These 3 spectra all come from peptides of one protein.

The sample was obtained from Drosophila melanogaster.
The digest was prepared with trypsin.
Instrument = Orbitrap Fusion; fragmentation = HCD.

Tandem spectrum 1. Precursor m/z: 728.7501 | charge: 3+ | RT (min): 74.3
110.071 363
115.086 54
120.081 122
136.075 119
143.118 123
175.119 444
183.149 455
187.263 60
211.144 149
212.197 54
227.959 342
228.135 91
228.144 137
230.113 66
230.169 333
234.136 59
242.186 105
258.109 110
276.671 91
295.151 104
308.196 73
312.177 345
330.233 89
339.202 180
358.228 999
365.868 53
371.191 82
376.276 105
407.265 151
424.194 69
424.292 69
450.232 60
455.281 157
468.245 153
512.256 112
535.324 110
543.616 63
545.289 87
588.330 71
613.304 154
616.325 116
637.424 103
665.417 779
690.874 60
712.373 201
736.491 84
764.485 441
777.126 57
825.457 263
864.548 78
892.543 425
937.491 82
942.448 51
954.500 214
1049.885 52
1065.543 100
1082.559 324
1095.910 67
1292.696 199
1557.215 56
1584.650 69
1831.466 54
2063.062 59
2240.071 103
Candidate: [+229.1629]-QPPLVQPIQEIVTAQ[+0.9840]HR [secure, 99%]
Fragment annotation:
110.071 imm. H
175.119 y1
183.149 int PL-CO
211.144 int PL
228.135 int VQ
230.113 int QE-CO
230.169 cleaved tag
258.109 int QE
295.151 y2-NH3
308.196 int PPL
312.177 y2
330.233 a1
339.202 int QPI
358.228 b1
371.191 int IQE
407.265 int PPLV
424.194 y3-NH3
455.281 b2
468.245 int PIQE
512.256 y4
535.324 int PPLVQ
613.304 y5
637.424 a4
665.417 b4
712.373 y6
736.491 a5
764.485 b5
825.457 y7
864.548 a6
892.543 b6
954.500 y8
1082.559 y9
1292.696 y11

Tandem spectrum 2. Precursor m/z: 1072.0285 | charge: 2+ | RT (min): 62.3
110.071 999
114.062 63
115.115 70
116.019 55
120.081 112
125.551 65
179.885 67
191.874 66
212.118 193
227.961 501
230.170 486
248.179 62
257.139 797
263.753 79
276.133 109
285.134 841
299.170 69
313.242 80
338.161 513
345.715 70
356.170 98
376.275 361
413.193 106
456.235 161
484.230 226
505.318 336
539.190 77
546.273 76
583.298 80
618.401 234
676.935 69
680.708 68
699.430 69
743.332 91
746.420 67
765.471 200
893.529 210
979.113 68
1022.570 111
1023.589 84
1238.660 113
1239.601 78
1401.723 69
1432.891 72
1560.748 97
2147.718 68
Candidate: HFAGAVC[+57.0215]YNTEQFIEK[+229.1629] [secure, 99%]
Fragment annotation:
110.071 imm. H
120.081 imm. F
230.170 cleaved tag
257.139 a2
276.133 int QF
285.134 b2
299.170 int AGAV
338.161 b3-H2O
356.170 b3
376.275 y1
413.193 b4
456.235 a5
484.230 b5
505.318 y2
539.190 int C[+57.0215]YNT
583.298 b6
618.401 y3
743.332 b7
765.471 y4
893.529 y5
1022.570 y6
1560.748 y10

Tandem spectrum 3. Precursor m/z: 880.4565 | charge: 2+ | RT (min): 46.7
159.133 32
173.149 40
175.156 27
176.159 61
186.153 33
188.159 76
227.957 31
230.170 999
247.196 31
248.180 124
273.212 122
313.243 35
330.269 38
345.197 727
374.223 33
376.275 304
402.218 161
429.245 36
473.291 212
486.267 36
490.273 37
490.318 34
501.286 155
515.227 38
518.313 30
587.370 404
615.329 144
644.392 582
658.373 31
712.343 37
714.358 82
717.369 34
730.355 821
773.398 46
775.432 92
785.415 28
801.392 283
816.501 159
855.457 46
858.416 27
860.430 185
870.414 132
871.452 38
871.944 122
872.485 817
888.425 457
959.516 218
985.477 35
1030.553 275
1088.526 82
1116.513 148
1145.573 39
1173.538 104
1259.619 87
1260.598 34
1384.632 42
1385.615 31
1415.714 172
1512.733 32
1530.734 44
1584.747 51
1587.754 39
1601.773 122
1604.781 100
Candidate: [+229.1629]-N[+0.9840]GVNDASPMGPNK[+229.1629] [secure, 99%]
Fragment annotation:
230.170 cleaved tag
345.197 b1
374.223 a2
376.275 y1
402.218 b2
473.291 a3
490.318 y2
501.286 b3
587.370 y3
615.329 b4
644.392 y4
712.343 b5-H2O
730.355 b5
773.398 a6
775.432 y5
801.392 b6
855.457 y6-NH3
860.430 a7
870.414 b7-H2O
871.452 precursor-H2O++
871.944 precursor-NH3++
872.485 y6
888.425 b7
959.516 y7
985.477 b8
1030.553 y8
1088.526 a9
1116.513 b9
1145.573 y9
1173.538 b10
1259.619 y10
1384.632 b12
1415.714 y12

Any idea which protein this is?
Myosin heavy chain 95F (jar, Q01989).

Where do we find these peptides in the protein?
HFAGAVCYNTEQFIEK (581-596), NGVNDASPMGPNK (1032-1044), QPPLVQPIQEIVTAQHR (1130-1146).

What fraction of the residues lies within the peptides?
4% coverage, from 46 of 1253 residues.